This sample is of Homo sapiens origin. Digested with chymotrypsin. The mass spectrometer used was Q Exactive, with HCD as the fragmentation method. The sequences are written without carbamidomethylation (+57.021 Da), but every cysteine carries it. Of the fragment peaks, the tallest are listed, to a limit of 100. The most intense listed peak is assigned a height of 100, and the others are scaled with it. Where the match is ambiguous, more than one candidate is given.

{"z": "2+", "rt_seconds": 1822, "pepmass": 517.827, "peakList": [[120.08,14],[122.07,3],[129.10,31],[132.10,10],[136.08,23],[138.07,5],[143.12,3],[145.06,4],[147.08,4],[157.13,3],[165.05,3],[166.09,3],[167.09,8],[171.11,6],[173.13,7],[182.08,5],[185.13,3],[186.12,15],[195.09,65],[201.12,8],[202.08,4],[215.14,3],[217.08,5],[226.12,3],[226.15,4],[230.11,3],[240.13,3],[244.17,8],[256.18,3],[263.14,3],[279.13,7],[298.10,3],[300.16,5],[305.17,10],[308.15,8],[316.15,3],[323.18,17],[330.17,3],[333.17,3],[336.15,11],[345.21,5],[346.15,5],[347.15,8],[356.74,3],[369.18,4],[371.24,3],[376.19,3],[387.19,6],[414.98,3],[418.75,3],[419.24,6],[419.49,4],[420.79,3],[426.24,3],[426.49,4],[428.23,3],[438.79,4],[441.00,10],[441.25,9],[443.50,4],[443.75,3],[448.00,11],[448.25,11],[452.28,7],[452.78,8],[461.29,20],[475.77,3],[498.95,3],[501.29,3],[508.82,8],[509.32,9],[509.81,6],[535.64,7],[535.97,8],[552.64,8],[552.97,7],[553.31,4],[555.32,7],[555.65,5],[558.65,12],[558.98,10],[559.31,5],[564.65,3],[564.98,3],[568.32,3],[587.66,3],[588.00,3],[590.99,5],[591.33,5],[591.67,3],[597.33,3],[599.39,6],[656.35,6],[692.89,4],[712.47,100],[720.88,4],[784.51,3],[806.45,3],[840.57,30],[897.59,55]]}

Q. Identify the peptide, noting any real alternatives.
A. HGKPIRITL (prob. 99%)

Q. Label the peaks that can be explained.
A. 132.10: y1 | 167.09: a2 | 186.12: internal GK | 195.09: b2 | 215.14: y2-H2O | 226.15: internal KP | 305.17: b3-H2O | 323.18: b3 | 345.21: b6²⁺ | 356.74: y6²⁺ | 371.24: internal RIT | 420.79: y7²⁺ | 452.28: b8²⁺ | 452.78: b8²⁺ iso1 | 508.82: p-H2O²⁺ | 509.32: p-NH3²⁺ | 712.47: y6 | 840.57: y7 | 897.59: y8

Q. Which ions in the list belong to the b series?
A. b2, b3, b6 and b8.

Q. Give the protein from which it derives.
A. Polypyrimidine tract-binding protein 1 (PTBP1, P26599), residues 426 to 434.

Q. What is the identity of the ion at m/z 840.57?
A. Ion y7 is the peak at m/z 840.57: the last 7 residues (KPIRITL), charge 1+.